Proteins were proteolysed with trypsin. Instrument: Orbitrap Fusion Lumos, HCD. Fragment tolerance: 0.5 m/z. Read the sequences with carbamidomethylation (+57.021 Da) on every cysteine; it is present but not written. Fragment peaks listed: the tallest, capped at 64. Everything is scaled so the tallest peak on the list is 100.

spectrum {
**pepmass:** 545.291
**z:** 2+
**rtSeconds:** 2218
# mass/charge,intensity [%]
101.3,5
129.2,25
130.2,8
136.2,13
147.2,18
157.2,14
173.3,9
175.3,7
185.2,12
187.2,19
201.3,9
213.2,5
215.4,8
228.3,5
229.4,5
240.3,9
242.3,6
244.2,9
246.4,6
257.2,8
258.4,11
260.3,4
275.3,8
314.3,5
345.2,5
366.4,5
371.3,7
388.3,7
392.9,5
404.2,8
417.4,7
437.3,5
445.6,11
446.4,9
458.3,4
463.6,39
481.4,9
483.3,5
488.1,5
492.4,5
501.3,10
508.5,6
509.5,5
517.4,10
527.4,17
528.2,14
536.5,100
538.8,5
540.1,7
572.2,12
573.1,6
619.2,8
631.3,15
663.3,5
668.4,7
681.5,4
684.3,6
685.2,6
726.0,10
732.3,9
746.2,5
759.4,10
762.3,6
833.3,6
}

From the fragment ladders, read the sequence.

The neutral mass of the precursor (m/z 545.291, 2+) is 1088.567 Da.

The y-ion series, read from the C-terminus, with a start of 19.018 (water plus a proton):
y1 147.2: +128.2 = K/Q
y2 275.3: +128.1 = K/Q
y3 388.3: +113.0 = L/I
y4 501.3: +113.0 = L/I
y6 732.3: +231.0 = a gap consistent with A + C(+57.02)
y7 833.3: +101.0 = T
Spacing between the final y ion and MH+: 256.3 = a mass that would fit K/Q + K/Q

The steps fix (256.3 Da)T(231.0 Da)LL(K/Q)(K/Q), where a mass stands for residues that they leave open. Read L as L or I.

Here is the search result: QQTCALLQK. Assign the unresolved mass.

- QQ: calculated 256.117, observed 256.3
- C(cam)A: calculated 231.068, observed 231.0
Whole peptide: calculated 1088.565 Da, measured 1088.567.

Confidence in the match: 0.99
Fragment assignments: y1 = 147.2, b2 or y2-H2O = 257.2, y2 = 275.3, y3 = 388.3, y8^2 = 481.4, y4-H2O = 483.3, y4 = 501.3, parent-H2O^2 = 536.5, b5-NH3 or y5 = 572.2, b6-H2O = 684.3, y6 = 732.3, y7 = 833.3